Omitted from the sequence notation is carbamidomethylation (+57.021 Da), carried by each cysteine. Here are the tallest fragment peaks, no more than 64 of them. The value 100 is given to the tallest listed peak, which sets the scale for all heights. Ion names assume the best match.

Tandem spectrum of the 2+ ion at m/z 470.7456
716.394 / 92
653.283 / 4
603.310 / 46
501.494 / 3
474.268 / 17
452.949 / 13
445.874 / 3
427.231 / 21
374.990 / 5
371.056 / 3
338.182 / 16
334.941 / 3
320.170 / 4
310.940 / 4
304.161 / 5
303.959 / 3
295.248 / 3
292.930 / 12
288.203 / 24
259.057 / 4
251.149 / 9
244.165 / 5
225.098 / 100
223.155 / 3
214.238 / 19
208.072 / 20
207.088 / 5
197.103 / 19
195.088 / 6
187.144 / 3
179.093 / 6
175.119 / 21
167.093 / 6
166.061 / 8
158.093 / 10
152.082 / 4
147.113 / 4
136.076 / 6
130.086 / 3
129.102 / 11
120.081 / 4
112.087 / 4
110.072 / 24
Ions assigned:
ion	m/z
immonium H	110.072
immonium R-NH3	112.087
y1-NH3	158.093
y1	175.119
a2	197.103
b2-H2O	207.088
internal HL-CO	223.155
b2	225.098
internal HL	251.149
y2	288.203
b3-H2O	320.170
b3	338.182
y7^2	427.231
y4	474.268
y5	603.310
b6	653.283
y6	716.394
Match: SHLEGELR (prob. 0.99)
Theoretical neutral mass: 939.4774 Da
Precursor error: -0.8 ppm
Matched intensity: 72%
Source protein: Nuclear receptor corepressor 2 (Ncor2, Q9WU42)
Location: 2035-2042
Taxon: Mus musculus
Residues whose order the peaks leave open: G5-E6

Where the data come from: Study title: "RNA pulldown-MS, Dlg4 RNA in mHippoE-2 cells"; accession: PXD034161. Material from Mus musculus was analysed. Recorded for this sample: strain: mHippoE-2; material: hippocampal cell line lysate; extract: RNA pulldown, streptavidin-agarose, biotin elution. enzyme=trypsin. What were the spectra measured on? Q Exactive HF.